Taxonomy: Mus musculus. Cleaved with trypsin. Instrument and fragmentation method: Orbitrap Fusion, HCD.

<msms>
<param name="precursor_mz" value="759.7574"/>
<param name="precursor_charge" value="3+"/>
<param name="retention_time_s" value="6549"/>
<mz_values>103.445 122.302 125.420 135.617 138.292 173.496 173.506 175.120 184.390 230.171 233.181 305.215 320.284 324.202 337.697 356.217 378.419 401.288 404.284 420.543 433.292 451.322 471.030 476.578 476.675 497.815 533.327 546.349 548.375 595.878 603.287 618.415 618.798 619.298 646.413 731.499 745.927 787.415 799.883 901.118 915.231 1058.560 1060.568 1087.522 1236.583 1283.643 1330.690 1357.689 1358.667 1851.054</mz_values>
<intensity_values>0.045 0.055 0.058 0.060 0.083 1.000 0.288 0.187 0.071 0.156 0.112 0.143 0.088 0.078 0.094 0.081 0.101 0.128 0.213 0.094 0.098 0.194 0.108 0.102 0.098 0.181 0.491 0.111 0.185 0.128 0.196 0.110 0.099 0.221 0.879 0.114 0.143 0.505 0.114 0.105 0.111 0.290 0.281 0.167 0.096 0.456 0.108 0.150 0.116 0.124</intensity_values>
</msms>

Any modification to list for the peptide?
Yes, it carries a TMTpro tag on the N-terminus, a TMTpro tag on K1 and carbamidomethylation on C9.

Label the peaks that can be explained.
{"y1 +R": 175.12, "y3 +LL": 401.29, "y6 +C(cam)PE": 787.42, "y9 +GQD": 1087.52, "y11 +PV": 1283.64, "b2^2+ +(tmtpro)-K(tmtpro)Q": 433.29, "b3^2+ +E": 497.82, "b5^2+ +PV": 595.88, "b8^2+ +GQD": 745.93, "int. ELL": 356.22, "intact tag": 305.22}

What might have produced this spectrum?
(tmtpro)-K(tmtpro)QEPVGQDC(cam)PELLR - 99%

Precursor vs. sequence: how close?
Using the theoretical m/z of 759.7554, one obtains an error of +2.6 ppm.